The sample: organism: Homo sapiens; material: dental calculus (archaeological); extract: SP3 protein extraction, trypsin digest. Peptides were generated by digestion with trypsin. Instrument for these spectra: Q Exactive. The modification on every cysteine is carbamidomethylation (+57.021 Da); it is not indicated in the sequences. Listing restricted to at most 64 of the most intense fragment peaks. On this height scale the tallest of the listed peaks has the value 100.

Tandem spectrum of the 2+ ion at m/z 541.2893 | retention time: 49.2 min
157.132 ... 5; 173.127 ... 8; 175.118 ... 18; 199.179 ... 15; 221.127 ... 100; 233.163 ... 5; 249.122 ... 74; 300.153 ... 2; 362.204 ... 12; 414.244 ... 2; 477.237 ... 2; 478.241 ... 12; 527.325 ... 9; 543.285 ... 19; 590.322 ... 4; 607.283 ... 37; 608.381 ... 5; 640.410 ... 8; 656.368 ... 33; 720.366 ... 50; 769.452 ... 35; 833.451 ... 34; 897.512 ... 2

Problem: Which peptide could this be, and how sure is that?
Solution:
1. TFIIEVM(+15.99)GR | 0.99

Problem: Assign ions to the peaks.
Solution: y1 175.118, a2 221.127, b2 249.122, b3 362.204, y4-CH4SO 414.244, y4 478.241, y5-CH4SO 543.285, y5 607.283, y6-CH4SO 656.368, y6 720.366, y7-CH4SO 769.452, y7 833.451

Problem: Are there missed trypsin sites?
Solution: No.

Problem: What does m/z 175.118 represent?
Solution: At m/z 175.118 the ion is y1, which denotes the last residue (R), charge 1+.